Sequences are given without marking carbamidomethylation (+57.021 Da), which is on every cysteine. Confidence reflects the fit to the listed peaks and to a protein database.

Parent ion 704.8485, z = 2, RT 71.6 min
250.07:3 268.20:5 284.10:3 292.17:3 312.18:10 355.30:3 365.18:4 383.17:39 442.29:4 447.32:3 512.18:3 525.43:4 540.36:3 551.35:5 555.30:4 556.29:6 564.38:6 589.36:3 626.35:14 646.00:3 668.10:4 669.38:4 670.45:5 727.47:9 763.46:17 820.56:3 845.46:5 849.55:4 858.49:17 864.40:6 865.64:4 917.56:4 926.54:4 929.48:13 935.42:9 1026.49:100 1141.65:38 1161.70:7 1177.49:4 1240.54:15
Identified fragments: 564.38 (y5+), 727.47 (y6+), 858.49 (y7+), 929.48 (y8+), 1026.49 (y9+), 1141.65 (y10+), 1240.54 (y11+), 669.38 (y12++), 268.20 (b3+), 383.17 (b4+), 551.35 (b6+), 845.46 (b8+), 1161.70 (b11+), 250.07 (b3-H2O+), 365.18 (b4-H2O+), 355.30 (a4+)
Best candidate: APVDPAMYNTTTK (confidence 99%)
PTMs: none; Calculated mass: 1407.6704 Da; Precursor neutral mass: 1407.682 Da; Residues whose order the peaks leave open: N9-T11, T12-K13

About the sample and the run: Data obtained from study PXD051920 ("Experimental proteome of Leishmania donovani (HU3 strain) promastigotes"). Sample organism: Leishmania donovani. Deep proteome profiling of Leishmania donovani HU3 promastigotes used for proteogenomic re-annotation of the genome, including new protein-coding genes, N-terminal extensions and post-translational modifications. A single cultured sample was digested by different procedures (S-Trap or in-gel, trypsin or chymotrypsin) and analysed by LC-MS/MS; there are no experimental groups. Proteins were digested with trypsin. Instrument = LTQ Orbitrap Velos. MS2 resolution: low (0.5 m/z tolerance).